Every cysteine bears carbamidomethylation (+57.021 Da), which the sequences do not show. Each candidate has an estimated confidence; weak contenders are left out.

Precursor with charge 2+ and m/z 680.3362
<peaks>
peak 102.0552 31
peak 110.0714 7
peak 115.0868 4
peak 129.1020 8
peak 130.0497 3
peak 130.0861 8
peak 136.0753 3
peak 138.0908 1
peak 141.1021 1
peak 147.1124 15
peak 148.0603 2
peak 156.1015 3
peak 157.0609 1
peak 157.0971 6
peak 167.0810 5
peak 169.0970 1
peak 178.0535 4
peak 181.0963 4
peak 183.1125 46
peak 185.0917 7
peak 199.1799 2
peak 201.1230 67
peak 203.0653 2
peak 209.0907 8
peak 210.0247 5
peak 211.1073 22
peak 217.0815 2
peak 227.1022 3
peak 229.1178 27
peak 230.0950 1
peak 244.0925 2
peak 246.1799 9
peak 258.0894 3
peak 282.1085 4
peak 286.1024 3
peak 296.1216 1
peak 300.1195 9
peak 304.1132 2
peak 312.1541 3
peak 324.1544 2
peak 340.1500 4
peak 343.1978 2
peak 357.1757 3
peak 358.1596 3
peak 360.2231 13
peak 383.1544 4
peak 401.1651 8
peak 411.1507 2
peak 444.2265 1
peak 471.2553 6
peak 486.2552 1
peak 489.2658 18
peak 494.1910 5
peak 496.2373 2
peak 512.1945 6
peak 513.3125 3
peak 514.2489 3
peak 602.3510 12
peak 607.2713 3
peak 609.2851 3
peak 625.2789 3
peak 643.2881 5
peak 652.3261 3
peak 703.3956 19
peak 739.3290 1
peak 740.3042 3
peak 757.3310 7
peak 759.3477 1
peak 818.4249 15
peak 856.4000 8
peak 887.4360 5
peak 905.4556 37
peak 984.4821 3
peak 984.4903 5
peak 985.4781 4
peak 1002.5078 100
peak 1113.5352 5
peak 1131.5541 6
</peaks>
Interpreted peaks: y1 +K (147.1124), y2 +V (246.1799), y3 +N (360.2231), y4 +E (489.2658), y5 +I (602.3510), y6 +T (703.3956), y7 +D (818.4249), y8 +S (905.4556), y9 +P (1002.5078), y10 +E (1131.5541), b2 +EV (229.1178), b3 +E (358.1596), y1-H2O (129.1020), y1-NH3 (130.0861), y3-NH3 (343.1978), y4-H2O (471.2553), y8-H2O 2+ (444.2265), y9-H2O (984.4903), y9-NH3 (985.4781), y10-H2O (1113.5352), b2-H2O (211.1073), b3-H2O (340.1500), b7-H2O (740.3042), a1 (102.0552), a2 (201.1230), int(PS-CO) (157.0971), int(PS-H2O) (167.0810), int(PS) (185.0917), int(SD) (203.0653), int(EP-H2O) (209.0907), int(DT) (217.0815), int(EP) (227.1022), int(EN) (244.0925), int(PSD-H2O) (282.1085), int(SDT-H2O) (286.1024), int(PSD) (300.1195), int(SDT) (304.1132), int(IEN) (357.1757), int(PSDT) (401.1651), int(PSDTI) (514.2489), int(PSDTIE) (643.2881)
Possible peptides: {"EVEPSDTIENVK": 0.99}
Modified residues: none
Molecular formula: C57H94N14O24
Theoretical neutral mass: 1358.6565 Da
Matched intensity: 76%
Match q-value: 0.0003
Observed mass: 1358.658 Da
Stretches of unproven order: E1-V2

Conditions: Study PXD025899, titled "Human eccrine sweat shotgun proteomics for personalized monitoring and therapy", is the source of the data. The sample was taken from Homo sapiens. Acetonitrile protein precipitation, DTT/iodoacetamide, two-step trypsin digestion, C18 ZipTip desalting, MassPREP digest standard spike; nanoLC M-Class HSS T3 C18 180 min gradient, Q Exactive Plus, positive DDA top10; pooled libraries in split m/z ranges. Conditions of this sample: material: eccrine sweat; clinical group: healthy. The enzyme used for digestion was trypsin. The instrument was Q Exactive Plus. Fragment peaks have been charge-reduced to 1+ wherever their charge could be determined.